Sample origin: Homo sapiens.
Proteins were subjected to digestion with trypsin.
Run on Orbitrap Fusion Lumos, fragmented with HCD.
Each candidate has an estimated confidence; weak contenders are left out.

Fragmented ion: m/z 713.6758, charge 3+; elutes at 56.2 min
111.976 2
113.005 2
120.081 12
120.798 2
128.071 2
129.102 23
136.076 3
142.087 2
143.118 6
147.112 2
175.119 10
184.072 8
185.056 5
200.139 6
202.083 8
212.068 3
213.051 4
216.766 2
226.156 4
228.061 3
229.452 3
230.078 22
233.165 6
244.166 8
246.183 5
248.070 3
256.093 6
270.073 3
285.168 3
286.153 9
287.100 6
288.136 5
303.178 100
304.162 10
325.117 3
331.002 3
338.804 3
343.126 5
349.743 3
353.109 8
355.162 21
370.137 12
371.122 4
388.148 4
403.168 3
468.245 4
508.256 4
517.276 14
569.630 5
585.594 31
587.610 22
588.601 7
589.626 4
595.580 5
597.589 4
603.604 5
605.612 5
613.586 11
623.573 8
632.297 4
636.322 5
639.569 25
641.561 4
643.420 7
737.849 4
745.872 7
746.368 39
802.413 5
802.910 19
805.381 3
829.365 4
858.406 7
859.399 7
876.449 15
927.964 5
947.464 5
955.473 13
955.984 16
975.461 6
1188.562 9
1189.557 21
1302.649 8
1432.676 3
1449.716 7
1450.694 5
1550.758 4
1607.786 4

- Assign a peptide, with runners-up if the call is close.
  NDGTFIGYKERPQ(deam)DVDQR (0.95)

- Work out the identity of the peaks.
  m/z 120.081: F immonium
m/z 136.076: Y immonium
m/z 175.119: y1
m/z 202.083: a2
m/z 212.068: b2-H2O
m/z 213.051: b2-NH3
m/z 230.078: b2
m/z 270.073: b3-NH3
m/z 285.168: y2-H2O
m/z 286.153: y2-NH3
m/z 287.100: b3
m/z 303.178: y2
m/z 370.137: b4-H2O
m/z 371.122: b4-NH3
m/z 388.148: b4
m/z 517.276: y4
m/z 632.297: y5
m/z 636.322: y10²⁺
m/z 737.849: y12-NH3²⁺
m/z 746.368: y12²⁺
m/z 802.910: y13²⁺
m/z 858.406: y7
m/z 876.449: y14²⁺
m/z 955.473: y16²⁺

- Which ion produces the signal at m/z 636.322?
  That peak, m/z 636.322, is y10²⁺: the last 10 residues (KERPQDVDQR), charge 2+.

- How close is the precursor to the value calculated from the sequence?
  Theoretical m/z = 713.6749, thus error = +1.3 ppm.

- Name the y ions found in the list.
  y1, y2, y4, y5, y7, y10, y12, y13, y14 and y16.